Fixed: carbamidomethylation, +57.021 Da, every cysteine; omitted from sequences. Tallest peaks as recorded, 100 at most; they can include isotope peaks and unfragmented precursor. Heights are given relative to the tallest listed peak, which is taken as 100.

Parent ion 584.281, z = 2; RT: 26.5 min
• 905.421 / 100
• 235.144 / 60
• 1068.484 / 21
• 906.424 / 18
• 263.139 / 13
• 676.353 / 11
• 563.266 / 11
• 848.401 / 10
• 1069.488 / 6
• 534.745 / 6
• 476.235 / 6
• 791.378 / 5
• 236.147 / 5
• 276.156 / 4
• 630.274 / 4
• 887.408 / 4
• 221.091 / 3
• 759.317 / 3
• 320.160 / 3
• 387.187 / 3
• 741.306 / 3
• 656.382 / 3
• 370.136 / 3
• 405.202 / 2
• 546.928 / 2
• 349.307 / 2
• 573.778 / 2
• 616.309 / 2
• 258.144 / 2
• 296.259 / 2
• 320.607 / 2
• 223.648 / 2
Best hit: VYGGDLSAEEK - 99%
Modified residues: none
Elemental formula: C50H78N12O20
Calculated monoisotopic mass: 1166.5455 Da
Intensity explained: 91%
Bond coverage: 9 of 10
Taxon: Chaetomium thermophilum
Measured neutral mass: 1166.547 Da
Explained peaks: y2+ 276.156, y3+ 405.202, y4+ 476.235, y5+ 563.266, y6+ 676.353, y7+ 791.378, y8+ 848.401, y9+ 905.421, y10+ 1068.484, y10++ 534.745, b2+ 263.139, b3+ 320.160, y2-H2O+ 258.144, y3-H2O+ 387.187, y9-H2O+ 887.408, a2+ 235.144, int. YG 221.091, a2+ iso1 236.147, y9+ iso1 906.424, y10+ iso1 1069.488

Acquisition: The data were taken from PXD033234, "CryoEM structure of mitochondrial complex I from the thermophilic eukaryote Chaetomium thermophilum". The sample was taken from Thermochaetoides thermophila. Sample details: material: purified mitochondrial complex I. Digestion of the proteins employed trypsin. Fragmentation was carried out by HCD, with Orbitrap Fusion Lumos as the instrument.